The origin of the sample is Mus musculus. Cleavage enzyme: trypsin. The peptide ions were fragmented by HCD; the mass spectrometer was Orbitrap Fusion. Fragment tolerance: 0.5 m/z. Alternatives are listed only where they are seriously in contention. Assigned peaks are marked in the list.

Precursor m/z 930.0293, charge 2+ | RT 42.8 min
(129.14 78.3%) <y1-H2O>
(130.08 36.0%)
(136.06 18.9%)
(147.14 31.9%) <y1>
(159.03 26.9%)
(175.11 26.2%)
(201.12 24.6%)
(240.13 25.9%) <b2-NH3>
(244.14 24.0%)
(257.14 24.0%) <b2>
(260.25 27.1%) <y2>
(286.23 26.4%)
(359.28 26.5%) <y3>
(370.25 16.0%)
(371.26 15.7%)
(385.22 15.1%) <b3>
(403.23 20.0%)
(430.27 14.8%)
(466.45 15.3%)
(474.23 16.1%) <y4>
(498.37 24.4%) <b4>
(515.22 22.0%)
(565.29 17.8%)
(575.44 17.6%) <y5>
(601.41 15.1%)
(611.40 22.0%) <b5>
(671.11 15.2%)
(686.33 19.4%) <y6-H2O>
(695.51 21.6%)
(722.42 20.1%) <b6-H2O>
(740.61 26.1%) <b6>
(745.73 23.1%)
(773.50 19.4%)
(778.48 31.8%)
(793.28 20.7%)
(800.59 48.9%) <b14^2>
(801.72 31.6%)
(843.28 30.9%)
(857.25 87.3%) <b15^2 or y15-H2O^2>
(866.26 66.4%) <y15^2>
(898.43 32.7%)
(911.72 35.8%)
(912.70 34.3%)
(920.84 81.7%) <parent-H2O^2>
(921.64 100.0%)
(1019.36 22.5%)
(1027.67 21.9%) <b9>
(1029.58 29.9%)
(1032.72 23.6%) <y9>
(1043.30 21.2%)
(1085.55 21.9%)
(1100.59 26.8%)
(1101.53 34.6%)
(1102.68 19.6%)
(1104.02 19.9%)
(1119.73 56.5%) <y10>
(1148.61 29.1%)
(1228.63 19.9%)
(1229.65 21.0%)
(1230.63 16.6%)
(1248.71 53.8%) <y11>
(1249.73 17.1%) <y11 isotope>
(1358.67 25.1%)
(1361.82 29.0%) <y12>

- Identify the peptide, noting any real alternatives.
  KQQLLESLSKETDVLK [99%]